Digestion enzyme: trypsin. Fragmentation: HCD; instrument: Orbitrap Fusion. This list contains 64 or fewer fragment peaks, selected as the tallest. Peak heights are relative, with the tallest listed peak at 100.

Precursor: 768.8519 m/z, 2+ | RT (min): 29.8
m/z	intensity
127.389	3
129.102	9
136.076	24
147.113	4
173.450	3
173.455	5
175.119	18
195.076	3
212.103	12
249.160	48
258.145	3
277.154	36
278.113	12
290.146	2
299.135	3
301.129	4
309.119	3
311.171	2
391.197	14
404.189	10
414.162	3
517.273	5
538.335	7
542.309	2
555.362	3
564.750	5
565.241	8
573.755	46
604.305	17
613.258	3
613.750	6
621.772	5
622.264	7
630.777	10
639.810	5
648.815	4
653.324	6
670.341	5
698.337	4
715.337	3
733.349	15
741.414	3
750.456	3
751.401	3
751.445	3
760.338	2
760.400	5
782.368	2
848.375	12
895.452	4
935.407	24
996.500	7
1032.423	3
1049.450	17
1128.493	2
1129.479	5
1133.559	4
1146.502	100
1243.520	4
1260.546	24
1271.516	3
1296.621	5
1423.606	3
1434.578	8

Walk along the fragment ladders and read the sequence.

The precursor sits at m/z 768.8519 with charge 2+, so the neutral mass is 1535.689 Da.

We read the y series from the C-terminus, starting from water plus a proton (19.018):
y1 175.119: +156.101 = R
y2 290.146: +115.027 = D
y3 404.189: +114.043 = N
y4 517.273: +113.084 = L/I
y5 604.305: +87.032 = S
y6 733.349: +129.044 = E
y7 848.375: +115.026 = D
y8 935.407: +87.032 = S
y9 1049.450: +114.043 = N
y10 1146.502: +97.052 = P
y11 1260.546: +114.044 = N
y12 1423.606: +163.060 = Y
From: last y ion; to: whole peptide (MH+); difference: 113.09 = L/I

b series from the N-terminal end, starting value H+ (1.007):
b2 277.154: +276.147 = a gap consistent with L/I + Y
b3 391.197: +114.043 = N

Result: IYNPNSDESINDR, 1535.685 Da (calculated). The steps do not tell L from I, so the letters chosen there are not shown by the ladders.

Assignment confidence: confident
Peaks accounted for:
| m/z | ion |
|---|---|
| 1146.502 | y10 |
| 249.160 | a2 |
| 573.755 | y10^2 |
| 277.154 | b2 |
| 935.407 | y8 |
| 1260.546 | y11 |
| 136.076 | imm(Y) |
| 175.119 | y1 |
| 1049.450 | y9 |
| 604.305 | y5 |
| 733.349 | y6 |
| 391.197 | b3 |
| 278.113 | internal YN |
| 848.375 | y7 |
| 212.103 | internal NP |
| 630.777 | y11^2 |
| 404.189 | y3 |
| 565.241 | y10-NH3^2 |
| 622.264 | y11-NH3^2 |
| 1129.479 | y10-NH3 |
| 564.750 | y10-H2O^2 |
| 517.273 | y4 |
| 621.772 | y11-H2O^2 |
| 1243.520 | y11-NH3 |
| 1032.423 | y9-NH3 |
| 414.162 | internal PNSD |
| 715.337 | y6-H2O |
| 299.135 | internal PNS |
| 1423.606 | y12 |
| 1128.493 | y10-H2O |
| 290.146 | y2 |
| 760.338 | parent-NH3^2 |